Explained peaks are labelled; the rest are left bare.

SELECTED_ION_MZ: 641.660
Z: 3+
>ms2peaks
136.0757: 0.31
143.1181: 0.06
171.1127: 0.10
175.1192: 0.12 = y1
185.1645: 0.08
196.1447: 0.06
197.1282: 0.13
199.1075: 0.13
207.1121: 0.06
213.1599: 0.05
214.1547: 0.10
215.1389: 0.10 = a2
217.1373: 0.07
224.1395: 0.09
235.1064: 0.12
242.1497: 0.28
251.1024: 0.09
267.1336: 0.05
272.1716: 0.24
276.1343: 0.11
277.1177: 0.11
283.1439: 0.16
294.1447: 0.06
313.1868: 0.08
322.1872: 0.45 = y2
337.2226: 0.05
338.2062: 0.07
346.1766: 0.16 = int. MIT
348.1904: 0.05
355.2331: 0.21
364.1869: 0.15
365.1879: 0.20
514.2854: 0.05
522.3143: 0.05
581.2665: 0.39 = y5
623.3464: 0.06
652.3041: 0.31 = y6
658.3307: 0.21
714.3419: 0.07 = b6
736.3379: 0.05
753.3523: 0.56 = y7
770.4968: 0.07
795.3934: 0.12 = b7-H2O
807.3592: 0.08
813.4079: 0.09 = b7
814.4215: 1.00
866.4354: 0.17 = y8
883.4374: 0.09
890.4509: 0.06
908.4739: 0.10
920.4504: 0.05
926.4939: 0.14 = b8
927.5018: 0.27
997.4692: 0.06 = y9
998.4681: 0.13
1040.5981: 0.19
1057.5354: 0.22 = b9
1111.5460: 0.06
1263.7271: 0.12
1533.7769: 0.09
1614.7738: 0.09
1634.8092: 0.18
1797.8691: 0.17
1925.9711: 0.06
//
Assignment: ELNKNDVLMITAGSDFR
Confidence: high, 99%
Mods: none
Formula: C82H135N23O28S
Monoisotopic mass: 1921.9568 Da
Share of listed intensity explained: 31%
Bonds covered: 9 of 16
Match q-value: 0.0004
Neutral mass: 1921.958 Da
Order taken from the database: E1-D6, G13-D15

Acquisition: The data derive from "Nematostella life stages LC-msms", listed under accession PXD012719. The origin of the sample is Nematostella vectensis. Digestion was done with trypsin. Acquisition instrument: Q Exactive. Fragments with a clear isotope pattern were recalculated as singly charged ions.